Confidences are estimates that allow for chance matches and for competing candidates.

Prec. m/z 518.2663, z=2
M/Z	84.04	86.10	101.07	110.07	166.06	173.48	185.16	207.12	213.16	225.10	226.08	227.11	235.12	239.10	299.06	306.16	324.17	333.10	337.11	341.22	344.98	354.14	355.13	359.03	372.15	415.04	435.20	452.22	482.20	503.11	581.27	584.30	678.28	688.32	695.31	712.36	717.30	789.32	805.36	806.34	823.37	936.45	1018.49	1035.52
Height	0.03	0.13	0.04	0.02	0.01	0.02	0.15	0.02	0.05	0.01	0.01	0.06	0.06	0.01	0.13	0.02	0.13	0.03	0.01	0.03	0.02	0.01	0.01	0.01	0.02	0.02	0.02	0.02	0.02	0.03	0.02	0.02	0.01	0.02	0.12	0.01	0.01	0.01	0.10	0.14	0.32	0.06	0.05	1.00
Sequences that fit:
1. VIQNEQPHA | firm, 99%
PTMs: none
Formula: C44H70N14O15
Precursor mass error: +3.4 ppm
Bond coverage: 7 of 8
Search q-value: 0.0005
Protein match: Helicase-like transcription factor (HLTF, Q14527)
Position in protein: 787-795
Measured neutral mass: 1034.518 Da
Order not shown by the fragments: H8-A9
Marked peaks:
  227.11 y2
  324.17 y3
  452.22 y4
  581.27 y5
  695.31 y6
  823.37 y7
  936.45 y8
  213.16 b2
  341.22 b3
  584.30 b5
  712.36 b6
  306.16 y3-H2O
  435.20 y4-NH3
  678.28 y6-NH3
  805.36 y7-H2O
  806.34 y7-NH3
  185.16 a2
  1035.52 precursor
  207.12 PH-CO internal
  235.12 PH internal
  354.14 QNE-H2O internal
  372.15 QNE internal
  84.04 imm(E-H2O)
  86.10 imm(L/I)
  101.07 imm(Q)
  110.07 imm(H)

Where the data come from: The sample derives from Homo sapiens. Conditions of this sample: run type: fraction series; strain: SK-N-MC expressing HLA-A*02:01; material: cells; health: Ewing sarcoma; treatment: untreated; extract: HLA class I peptides (bb7.2 immunoprecipitation); fraction: 8. The peptides were not produced by a protease digestion step. Instrument = Orbitrap Fusion.